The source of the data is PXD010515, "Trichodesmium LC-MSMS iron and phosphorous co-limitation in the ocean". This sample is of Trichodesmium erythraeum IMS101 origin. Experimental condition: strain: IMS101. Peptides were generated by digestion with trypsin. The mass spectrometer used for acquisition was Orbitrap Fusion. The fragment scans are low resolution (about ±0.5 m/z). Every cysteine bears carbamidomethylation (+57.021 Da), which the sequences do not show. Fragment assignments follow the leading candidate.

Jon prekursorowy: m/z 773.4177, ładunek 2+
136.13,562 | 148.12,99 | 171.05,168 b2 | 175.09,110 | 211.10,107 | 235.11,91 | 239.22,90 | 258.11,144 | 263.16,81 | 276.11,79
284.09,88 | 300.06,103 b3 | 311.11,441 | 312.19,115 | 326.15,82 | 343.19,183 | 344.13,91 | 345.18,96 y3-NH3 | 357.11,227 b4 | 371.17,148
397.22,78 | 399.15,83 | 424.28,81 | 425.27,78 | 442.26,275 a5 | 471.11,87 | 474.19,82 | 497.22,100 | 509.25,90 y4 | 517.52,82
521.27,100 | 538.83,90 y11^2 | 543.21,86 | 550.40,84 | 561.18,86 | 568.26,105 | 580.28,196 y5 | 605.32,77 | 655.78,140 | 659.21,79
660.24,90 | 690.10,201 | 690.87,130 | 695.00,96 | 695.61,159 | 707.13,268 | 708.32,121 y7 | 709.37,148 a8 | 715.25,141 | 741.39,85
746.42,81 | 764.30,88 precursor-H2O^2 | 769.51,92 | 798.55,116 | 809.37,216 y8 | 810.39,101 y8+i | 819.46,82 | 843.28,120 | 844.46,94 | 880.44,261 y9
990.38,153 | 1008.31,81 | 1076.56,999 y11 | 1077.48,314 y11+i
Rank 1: VAEGIPVATGAAFQSK
ID confidence: 0.99
Mods: none
Elemental formula: C69H112N18O22
Bond coverage: 9 of 15
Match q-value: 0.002
Protein match: Pyruvate dehydrogenase E1 component subunit alpha (pdhA, Q10UV4)
Organism: Trichodesmium erythraeum
Neutral mass: 1544.821 Da
Specificity: one end was not made by the enzyme
Stretches of unproven order: V1-A2, P6-V7, G10-A11, F13-K16